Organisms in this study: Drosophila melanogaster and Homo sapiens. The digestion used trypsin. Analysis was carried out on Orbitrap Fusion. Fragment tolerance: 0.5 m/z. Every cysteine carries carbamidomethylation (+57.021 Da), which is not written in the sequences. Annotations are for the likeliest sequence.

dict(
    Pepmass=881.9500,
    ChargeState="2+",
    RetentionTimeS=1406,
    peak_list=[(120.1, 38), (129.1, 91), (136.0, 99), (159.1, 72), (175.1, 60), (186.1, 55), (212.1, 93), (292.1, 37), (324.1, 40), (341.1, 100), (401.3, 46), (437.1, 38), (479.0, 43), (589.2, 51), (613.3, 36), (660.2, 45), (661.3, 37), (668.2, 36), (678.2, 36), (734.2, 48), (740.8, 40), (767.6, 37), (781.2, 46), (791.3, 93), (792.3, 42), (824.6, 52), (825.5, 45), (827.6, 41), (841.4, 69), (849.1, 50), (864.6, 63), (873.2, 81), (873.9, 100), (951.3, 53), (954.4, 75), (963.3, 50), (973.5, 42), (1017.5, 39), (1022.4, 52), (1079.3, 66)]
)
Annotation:
mz,ion
175.1,y1+
212.1,b2+
324.1,b3-NH3+
341.1,b3+
401.3,y3+
613.3,y5+
660.2,b6-H2O+
678.2,b6+
791.3,b7-H2O+
792.3,b7-H2O+ isotope
841.4,y7+
873.2,precursor-H2O++
954.4,y8+
Peptide matches: {"NPEISHMLNNPDLLR": "very high, 99%"}
Modifications: none | Chemical formula: C75H123N23O24S | Calculated mass: 1761.8832 Da | Mass error: +1.3 ppm | Explained intensity: 37% | Bonds covered: 8 of 14 | Organism: Drosophila melanogaster | Precursor neutral mass: 1761.885 Da